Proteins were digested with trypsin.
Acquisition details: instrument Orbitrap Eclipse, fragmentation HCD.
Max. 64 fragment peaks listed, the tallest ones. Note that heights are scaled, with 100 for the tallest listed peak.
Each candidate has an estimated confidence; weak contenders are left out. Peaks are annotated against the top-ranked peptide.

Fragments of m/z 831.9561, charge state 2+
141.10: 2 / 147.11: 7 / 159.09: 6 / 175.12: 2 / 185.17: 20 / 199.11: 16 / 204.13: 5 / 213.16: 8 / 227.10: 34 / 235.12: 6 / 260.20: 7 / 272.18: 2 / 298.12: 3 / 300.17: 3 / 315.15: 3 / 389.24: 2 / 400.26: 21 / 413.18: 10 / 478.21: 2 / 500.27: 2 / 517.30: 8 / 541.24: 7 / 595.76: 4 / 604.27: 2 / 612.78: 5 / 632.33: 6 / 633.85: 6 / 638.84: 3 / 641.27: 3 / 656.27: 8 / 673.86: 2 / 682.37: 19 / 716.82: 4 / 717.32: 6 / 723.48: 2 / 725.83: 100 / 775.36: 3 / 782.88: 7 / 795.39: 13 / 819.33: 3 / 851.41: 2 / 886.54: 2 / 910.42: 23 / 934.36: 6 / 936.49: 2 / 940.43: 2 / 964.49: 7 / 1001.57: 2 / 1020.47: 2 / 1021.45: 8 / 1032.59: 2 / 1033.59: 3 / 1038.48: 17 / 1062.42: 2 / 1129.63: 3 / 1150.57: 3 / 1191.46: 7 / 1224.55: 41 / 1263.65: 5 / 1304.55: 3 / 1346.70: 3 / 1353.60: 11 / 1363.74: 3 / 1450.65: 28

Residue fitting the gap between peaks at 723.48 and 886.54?
The difference is 163.06, which corresponds to tyrosine (Y), residue mass 163.06.

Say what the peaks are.
147.11 y1
159.09 Imm-W
204.13 y2
272.18 a2
300.17 b2
400.26 y4
632.33 b10++
633.85 y11++
673.86 y12-NH3++
682.37 y12++
723.48 y7
886.54 y8
940.43 b7
1001.57 y9
1020.47 b8-NH3
1129.63 y10
1150.57 b9
1263.65 b10
1363.74 y12

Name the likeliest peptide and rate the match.
IWPHQDYPLIPVGK
Estimated confidence: confident, 99%
Another precursor seems to contribute: IVPEWQDYDQEIK, 2+, precursor 831.91. Ions: b2 213.16, y2 260.20, y3 389.24, y4 517.30, y6 795.39, y7 910.42, y8 1038.48, y9 1224.55, y10 1353.60, y11 1450.65